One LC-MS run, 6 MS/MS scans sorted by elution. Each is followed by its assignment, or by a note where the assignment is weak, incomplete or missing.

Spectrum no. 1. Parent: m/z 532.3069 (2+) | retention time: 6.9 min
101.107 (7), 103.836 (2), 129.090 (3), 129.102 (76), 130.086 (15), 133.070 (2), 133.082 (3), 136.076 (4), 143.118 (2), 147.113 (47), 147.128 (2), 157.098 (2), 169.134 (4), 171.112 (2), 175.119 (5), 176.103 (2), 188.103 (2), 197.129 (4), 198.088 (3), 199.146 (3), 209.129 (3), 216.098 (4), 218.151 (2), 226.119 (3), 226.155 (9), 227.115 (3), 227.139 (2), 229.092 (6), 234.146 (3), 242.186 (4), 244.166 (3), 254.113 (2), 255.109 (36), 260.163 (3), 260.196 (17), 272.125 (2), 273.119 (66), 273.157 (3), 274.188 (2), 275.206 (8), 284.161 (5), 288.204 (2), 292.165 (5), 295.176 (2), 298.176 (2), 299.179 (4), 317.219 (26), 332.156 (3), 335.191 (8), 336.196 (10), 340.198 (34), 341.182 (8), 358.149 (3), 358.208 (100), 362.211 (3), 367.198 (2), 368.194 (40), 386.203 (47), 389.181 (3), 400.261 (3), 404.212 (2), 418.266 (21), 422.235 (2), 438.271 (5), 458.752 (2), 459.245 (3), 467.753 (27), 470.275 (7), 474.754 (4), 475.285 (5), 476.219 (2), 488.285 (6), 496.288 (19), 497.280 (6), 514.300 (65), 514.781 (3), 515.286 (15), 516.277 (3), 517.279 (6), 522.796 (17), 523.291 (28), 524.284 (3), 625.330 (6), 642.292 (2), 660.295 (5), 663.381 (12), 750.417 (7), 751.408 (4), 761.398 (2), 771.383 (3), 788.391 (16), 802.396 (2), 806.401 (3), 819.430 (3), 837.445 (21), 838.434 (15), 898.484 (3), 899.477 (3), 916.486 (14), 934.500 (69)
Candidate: KPSSPQYKK via the M+1 peak
Conf.: 90%
Also possible: none close
Modified residues: none
What each peak is:
101.107,a1
129.102,y1-H2O
130.086,y1-NH3
136.076,Imm-Y
147.113,y1
209.129,b2-NH3
226.155,b2
254.113,int(PSS-H2O)
272.125,int(PSS)
275.206,y2
295.176,b3-H2O
367.198,y6-NH3(2+)
389.181,int(PQY)
438.271,y3
458.752,b8(2+)
467.753,y8(2+)
517.279,int(PQYK)
522.796,p-H2O(2+)
523.291,p-NH3(2+)
625.330,b6
660.295,int(PSSPQY)
663.381,y5
750.417,y6
788.391,b7
819.430,y7-H2O
837.445,y7
898.484,b8-H2O
916.486,b8
934.500,y8

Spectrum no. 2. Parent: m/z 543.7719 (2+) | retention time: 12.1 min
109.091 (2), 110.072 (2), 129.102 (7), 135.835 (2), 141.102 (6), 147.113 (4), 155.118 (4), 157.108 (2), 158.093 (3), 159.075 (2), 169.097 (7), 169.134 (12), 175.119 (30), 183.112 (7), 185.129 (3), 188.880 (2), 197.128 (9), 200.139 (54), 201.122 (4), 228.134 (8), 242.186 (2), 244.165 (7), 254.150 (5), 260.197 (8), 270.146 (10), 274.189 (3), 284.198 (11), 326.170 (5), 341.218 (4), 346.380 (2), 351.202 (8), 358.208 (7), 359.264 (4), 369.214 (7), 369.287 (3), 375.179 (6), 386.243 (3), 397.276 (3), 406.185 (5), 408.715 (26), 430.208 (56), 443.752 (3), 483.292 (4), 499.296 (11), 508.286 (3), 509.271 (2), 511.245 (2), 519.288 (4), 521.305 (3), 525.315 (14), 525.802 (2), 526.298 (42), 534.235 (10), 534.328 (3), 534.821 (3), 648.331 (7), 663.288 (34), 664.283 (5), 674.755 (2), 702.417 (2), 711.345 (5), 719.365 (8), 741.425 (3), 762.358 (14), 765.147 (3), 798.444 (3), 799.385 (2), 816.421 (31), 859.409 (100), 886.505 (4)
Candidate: NIPVEQGC[+71.0371]R
Conf.: 75%
Also possible: none close
What each peak is:
157.108,y1-H2O
158.093,y1-NH3
169.134,int(PV-CO)
175.119,y1
197.128,int(PV)
200.139,a2
228.134,b2
326.170,int(PVE)
406.185,y3
430.208,y7(2+)
663.288,y5
762.358,y6
859.409,y7

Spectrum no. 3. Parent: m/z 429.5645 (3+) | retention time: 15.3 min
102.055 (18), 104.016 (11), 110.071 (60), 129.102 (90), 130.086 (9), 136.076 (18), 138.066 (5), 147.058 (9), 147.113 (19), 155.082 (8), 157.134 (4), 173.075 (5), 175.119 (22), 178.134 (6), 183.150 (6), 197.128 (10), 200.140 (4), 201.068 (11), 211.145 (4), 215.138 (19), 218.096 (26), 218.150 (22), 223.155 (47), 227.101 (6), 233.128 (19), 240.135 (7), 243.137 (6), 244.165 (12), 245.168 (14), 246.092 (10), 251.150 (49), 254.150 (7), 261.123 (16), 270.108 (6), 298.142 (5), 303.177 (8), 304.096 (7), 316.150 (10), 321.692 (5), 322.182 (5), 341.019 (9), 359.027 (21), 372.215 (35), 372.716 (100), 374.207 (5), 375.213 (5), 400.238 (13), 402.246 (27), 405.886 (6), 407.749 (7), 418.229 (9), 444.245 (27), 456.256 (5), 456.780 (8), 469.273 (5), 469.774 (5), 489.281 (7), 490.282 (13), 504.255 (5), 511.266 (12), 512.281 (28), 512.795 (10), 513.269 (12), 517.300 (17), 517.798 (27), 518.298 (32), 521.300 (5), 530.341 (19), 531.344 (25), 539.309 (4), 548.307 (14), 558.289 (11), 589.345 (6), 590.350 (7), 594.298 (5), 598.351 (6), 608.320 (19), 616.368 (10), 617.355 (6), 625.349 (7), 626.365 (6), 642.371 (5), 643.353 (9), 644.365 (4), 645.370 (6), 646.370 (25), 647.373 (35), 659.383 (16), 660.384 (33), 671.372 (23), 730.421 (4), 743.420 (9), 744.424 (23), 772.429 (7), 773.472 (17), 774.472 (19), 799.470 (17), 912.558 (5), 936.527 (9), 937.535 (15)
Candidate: AC[+71.0371]EIKLNPEAK
Conf.: 40%
Also possible: none close
What each peak is:
102.055,Imm-E
129.102,y1-H2O
130.086,y1-NH3
147.113,y1
200.140,y2-H2O
218.096,a2
218.150,y2
246.092,b2
400.238,y7(2+)
405.886,y10(3+)
444.245,y4
456.780,y8(2+)
521.300,y9(2+)
558.289,y5
608.320,y10(2+)
671.372,y6
799.470,y7
912.558,y8

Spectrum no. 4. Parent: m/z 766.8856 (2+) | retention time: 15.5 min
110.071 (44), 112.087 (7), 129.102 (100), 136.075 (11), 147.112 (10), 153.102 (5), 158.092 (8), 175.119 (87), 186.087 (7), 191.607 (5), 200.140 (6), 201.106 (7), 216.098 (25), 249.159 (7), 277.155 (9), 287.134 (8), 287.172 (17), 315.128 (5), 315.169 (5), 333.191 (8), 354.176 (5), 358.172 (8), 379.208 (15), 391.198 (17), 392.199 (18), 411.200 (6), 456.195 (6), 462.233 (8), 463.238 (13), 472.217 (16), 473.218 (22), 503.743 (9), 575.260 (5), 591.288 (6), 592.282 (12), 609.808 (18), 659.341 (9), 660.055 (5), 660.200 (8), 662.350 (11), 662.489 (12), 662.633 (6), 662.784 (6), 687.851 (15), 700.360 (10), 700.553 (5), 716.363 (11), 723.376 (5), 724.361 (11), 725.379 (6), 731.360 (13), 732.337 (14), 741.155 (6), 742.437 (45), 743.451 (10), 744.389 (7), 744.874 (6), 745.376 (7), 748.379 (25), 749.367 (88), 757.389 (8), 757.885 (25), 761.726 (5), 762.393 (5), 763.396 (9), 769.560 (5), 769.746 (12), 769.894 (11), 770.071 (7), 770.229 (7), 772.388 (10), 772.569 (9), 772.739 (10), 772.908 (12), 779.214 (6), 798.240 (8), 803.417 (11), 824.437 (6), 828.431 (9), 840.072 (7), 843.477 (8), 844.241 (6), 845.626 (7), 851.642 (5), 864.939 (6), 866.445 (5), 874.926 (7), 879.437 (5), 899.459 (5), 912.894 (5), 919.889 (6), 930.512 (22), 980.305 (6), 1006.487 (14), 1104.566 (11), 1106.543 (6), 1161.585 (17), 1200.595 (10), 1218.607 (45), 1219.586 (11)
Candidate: TGGVGGC[+71.0371]STPGRVWK
Conf.: 90%
Also possible: none close
Modified residues: propionamide on C7
Mass error: +0.1 ppm
What each peak is:
112.087,Imm-R-NH3
129.102,y1-H2O
147.112,y1
216.098,b3
287.172,a4
315.169,b4
333.191,y2
354.176,b5-H2O
411.200,b6-H2O
592.282,b13-NH3(2+)
609.808,y11(2+)
659.341,y12(2+)
687.851,y13(2+)
716.363,y14(2+)
742.437,y6
757.885,p-H2O(2+)
843.477,y7
930.512,y8
1104.566,y9
1161.585,y10
1200.595,b13
1218.607,y11

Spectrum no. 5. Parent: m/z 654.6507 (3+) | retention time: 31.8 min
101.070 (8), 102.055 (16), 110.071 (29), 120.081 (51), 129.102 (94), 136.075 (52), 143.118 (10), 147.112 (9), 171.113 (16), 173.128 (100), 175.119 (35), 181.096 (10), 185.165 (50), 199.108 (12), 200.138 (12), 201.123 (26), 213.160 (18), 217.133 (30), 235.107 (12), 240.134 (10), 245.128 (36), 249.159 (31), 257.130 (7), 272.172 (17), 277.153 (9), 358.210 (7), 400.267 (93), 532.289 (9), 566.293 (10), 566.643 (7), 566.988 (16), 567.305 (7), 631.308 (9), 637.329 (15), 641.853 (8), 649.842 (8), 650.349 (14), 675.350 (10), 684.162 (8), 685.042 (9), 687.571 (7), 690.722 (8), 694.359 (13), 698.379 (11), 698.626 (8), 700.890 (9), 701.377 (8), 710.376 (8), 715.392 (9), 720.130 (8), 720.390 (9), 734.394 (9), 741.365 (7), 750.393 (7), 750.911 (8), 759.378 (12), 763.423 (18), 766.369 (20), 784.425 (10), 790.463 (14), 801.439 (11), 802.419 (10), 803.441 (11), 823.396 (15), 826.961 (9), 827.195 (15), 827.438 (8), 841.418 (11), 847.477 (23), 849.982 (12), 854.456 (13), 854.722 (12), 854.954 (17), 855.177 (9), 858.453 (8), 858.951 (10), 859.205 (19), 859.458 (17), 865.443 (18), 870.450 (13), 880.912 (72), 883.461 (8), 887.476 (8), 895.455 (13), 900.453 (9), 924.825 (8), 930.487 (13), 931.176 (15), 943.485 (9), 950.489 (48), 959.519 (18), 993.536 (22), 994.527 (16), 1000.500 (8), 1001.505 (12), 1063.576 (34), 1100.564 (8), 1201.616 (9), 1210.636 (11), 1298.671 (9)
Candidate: TVDEECYKKVEAYLDR via the M+1 peak
Conf.: 99%
Also possible: none close
Modified residues: none
What each peak is:
102.055,Imm-E
136.075,Imm-Y
173.128,a2
175.119,y1
201.123,b2
566.293,y4
637.329,y5
694.359,y11(2+)
766.369,y6
823.396,y13(2+)
865.443,y7
880.912,y14(2+)
993.536,y8

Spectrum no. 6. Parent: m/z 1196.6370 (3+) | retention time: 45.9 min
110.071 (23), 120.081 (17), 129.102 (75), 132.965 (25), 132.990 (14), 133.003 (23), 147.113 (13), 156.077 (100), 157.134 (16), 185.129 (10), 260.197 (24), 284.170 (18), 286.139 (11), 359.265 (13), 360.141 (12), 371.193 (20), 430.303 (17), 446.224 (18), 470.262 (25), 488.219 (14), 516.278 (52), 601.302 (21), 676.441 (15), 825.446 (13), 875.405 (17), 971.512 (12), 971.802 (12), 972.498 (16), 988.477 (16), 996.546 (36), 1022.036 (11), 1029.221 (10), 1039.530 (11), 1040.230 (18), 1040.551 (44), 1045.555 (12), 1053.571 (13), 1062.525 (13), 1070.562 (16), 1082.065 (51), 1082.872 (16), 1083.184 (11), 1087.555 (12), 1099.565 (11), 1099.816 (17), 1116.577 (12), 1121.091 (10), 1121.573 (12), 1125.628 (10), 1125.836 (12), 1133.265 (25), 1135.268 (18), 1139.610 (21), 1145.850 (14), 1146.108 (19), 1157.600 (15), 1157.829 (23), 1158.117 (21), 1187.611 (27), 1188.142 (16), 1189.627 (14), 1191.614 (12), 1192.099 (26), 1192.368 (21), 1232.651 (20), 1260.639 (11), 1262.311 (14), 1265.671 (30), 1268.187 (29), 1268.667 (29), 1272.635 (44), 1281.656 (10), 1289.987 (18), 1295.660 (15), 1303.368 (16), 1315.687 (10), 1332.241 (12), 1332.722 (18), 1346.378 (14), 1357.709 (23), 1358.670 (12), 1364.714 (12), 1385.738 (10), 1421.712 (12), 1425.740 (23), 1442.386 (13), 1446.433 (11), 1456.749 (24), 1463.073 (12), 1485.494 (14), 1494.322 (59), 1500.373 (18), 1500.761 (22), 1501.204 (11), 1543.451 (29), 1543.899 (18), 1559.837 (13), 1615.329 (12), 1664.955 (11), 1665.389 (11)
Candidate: AIGEVMPNLKGSLN[+0.9840]GASFRVPTPTGSLTDFVAVLK
Conf.: 95%
Also possible: none close
Modified residues: deamidation on N14
Mass error: -4.9 ppm
What each peak is:
120.081,Imm-F
129.102,y1-H2O
147.113,y1
157.134,a2
185.129,b2
260.197,y2
286.139,int(GEV)
359.265,y3
371.193,b4
430.303,y4
470.262,b5
601.302,b6
676.441,y6
972.498,b19(2+)
1022.036,b20(2+)
1053.571,b10
1070.562,b21(2+)
1121.091,b22(2+)
1135.268,y33(3+)
1139.610,y22(2+)
1268.187,y25(2+)
1425.740,b14
1456.749,b29(2+)
1494.322,y29(2+)
1559.837,y30(2+)
1615.329,b32(2+)
1665.389,y32-NH3(2+)

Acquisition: Sample from Akkermansia muciniphila ATCC BAA-835. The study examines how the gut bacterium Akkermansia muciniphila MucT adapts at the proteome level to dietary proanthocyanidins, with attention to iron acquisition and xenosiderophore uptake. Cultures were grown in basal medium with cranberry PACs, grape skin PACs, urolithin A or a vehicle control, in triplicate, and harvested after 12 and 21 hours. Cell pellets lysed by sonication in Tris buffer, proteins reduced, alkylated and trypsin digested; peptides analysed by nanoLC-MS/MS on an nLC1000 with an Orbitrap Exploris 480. Recorded for this sample: strain: MucT (ATCC BAA-835); material: cells; medium: basal medium; treatment: vehicle control; time: 21 h. Digestion was done with trypsin. Instrument: Orbitrap Exploris 480; fragmentation: HCD.